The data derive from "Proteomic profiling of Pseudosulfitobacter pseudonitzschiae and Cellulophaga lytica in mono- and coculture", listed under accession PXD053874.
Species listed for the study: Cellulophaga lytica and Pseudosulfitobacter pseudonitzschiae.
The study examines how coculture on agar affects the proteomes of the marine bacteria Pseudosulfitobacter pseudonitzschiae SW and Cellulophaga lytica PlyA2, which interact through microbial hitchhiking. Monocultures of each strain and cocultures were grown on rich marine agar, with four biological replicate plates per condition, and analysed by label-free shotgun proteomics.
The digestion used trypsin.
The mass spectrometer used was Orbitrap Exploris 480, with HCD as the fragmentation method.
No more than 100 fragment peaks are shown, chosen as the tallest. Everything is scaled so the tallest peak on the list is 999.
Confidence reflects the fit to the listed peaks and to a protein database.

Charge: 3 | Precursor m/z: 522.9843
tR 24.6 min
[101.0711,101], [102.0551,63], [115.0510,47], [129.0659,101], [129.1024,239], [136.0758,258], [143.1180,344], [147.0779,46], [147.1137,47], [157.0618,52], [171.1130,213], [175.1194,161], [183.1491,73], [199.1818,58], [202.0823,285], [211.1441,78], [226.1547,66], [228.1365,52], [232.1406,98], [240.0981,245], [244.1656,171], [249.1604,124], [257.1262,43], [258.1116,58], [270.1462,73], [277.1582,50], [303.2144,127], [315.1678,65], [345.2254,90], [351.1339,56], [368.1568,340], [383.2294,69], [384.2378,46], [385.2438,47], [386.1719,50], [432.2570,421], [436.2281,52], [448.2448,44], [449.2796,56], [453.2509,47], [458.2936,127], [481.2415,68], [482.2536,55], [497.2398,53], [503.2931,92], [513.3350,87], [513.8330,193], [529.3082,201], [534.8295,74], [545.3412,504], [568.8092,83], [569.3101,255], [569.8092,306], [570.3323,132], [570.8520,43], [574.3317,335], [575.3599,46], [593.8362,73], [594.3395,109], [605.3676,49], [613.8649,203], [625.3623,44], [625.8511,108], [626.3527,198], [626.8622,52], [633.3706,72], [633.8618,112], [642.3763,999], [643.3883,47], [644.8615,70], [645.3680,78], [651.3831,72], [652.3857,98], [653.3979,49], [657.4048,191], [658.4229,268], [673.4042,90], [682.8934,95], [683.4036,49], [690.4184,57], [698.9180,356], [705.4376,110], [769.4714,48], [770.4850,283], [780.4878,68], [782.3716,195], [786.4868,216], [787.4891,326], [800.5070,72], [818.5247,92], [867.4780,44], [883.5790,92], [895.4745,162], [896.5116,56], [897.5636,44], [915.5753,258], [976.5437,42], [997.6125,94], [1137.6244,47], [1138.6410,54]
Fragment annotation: 175.12 is y1 +R | 303.21 is y2 +K | 432.26 is y3 +E | 529.31 is y4 +P | 657.40 is y5 +K | 770.49 is y6 +I | 883.58 is y7 +I | 997.61 is y8 +N | 534.83 is y9²⁺ +A | 613.86 is y11²⁺ +SA | 642.38 is y12²⁺ +G | 698.92 is y13²⁺ +I | 171.11 is b2 +GL | 633.37 is y12-H2O²⁺ | 633.86 is y12-NH3²⁺ | 143.12 is a2 | 257.13 is internal AAN | 102.06 is immonium E
First choice: GLIGSAANIIKPEKR (prob. 99%)
Modified residues: none
Formula: C69H123N21O20
Calculated monoisotopic mass: 1565.9253 Da
Mass error: +3.7 ppm
From protein: Glutathione hydrolase proenzyme (Celly_1759, F0RBG1)
Protein positions: 419-433
Protein's organism: Cellulophaga lytica
Precursor neutral mass: 1565.931 Da
Stretches of unproven order: G1-L2, S5-A6
Probably mixed in: RPEVDANLVAASVAR/3 at m/z 523.29, with 345.23 is y3 | 503.29 is y5 | 574.33 is y6 | 673.40 is y7 | 786.49 is y8